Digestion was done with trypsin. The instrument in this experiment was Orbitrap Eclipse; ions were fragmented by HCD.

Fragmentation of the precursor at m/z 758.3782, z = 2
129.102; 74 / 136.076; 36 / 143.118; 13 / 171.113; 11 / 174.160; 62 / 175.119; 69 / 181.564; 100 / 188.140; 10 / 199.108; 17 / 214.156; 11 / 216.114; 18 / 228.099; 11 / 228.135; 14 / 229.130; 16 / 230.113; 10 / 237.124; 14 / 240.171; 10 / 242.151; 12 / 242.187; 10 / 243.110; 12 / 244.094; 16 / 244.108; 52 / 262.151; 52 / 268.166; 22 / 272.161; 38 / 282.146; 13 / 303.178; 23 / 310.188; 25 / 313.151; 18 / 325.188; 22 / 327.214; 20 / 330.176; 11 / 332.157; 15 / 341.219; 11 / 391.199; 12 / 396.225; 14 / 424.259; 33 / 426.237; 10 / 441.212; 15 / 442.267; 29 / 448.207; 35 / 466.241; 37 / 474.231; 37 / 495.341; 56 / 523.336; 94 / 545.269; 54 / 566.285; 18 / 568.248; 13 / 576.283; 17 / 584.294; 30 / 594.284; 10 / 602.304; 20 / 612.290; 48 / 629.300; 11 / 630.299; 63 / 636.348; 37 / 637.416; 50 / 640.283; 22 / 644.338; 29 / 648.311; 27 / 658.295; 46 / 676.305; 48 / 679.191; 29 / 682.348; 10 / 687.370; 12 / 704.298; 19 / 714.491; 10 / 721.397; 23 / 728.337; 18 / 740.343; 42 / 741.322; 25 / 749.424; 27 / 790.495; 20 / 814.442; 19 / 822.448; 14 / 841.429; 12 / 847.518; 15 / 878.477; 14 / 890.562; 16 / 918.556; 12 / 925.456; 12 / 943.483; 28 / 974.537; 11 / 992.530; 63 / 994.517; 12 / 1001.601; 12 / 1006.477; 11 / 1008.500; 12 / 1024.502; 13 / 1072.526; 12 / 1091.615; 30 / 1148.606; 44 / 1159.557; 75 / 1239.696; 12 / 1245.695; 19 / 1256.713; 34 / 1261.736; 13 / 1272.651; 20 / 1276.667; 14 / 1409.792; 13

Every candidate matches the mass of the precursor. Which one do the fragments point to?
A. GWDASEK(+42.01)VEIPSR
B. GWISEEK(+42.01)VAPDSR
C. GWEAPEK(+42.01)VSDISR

Select B (GWISEEK(+42.01)VAPDSR). Ion matches (b and y): 4 for A, 11 for B and 4 for C.

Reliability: 0.99
Annotation: y10 = 1159.557, y1 = 175.119, y5 = 545.269, y2 = 262.151, b2 = 244.108, y4 = 474.231, y6 = 644.338, y8 = 943.483, y11 = 1272.651, y7 = 814.442, a2 = 216.114, b9-H2O = 1024.502, immonium K(ac) = 143.118, y9 = 1072.526